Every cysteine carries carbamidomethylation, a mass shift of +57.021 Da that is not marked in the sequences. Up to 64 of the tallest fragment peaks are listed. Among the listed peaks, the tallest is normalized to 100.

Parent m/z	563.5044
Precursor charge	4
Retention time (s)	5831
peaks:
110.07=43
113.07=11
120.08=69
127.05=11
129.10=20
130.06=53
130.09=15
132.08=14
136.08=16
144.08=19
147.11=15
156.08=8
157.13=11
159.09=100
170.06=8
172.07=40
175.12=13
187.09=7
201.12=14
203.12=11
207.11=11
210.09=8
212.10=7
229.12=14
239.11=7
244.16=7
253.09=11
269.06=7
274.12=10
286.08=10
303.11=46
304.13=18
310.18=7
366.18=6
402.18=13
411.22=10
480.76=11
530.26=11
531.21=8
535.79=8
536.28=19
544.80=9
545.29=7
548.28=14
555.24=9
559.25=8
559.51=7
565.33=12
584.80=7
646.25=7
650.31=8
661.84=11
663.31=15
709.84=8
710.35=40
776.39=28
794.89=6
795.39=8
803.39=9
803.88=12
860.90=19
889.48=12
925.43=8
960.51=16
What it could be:
1) NGMVEDWD[Dehydrated]SFQAILDHTYK (0.80)
2) NGMVEDWDS[Dehydrated]FQAILDHTYK (0.05)
These differ only in where the modification sits.
Protein's organism: Homo sapiens | Measured neutral mass: 2249.988 Da
Peaks accounted for for the leading candidate: 110.07 [imm(H)]; 120.08 [imm(F)]; 129.10 [y1-18]; 130.09 [y1-17]; 136.08 [imm(Y)]; 144.08 [a2]; 147.11 [y1]; 159.09 [imm(W)]; 172.07 [b2]; 201.12 [int(VE-28)]; 229.12 [int(VE)]; 239.11 [int(HT)]; 253.09 [int(DH)]; 286.08 [b3-17]; 303.11 [b3]; 310.18 [y2]; 366.18 [int(LDH)]; 402.18 [b4]; 411.22 [y3]; 480.76 [y8^2]; 535.79 [y9-18^2]; 536.28 [y9-17^2]; 548.28 [y4]; 559.25 [p-17^4]; 559.51 [p-17^4+i]; 646.25 [b6]; 650.31 [y16^3]; 661.84 [y11^2]; 663.31 [y5]; 710.35 [y12^2]; 776.39 [y6]; 803.39 [y13^2]; 860.90 [y14^2]; 889.48 [y7]; 925.43 [y15^2]; 960.51 [y8]

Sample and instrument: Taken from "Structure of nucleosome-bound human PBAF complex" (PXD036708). The sample originates from Homo sapiens. Conditions of this sample: strain: Expi293F; material: purified recombinant PBAF complex bound to acetylated nucleosome; treatment: DSS cross-linking with ADP-BeF3. Digestion protease: trypsin. The instrument in this experiment was Q Exactive; ions were fragmented by HCD.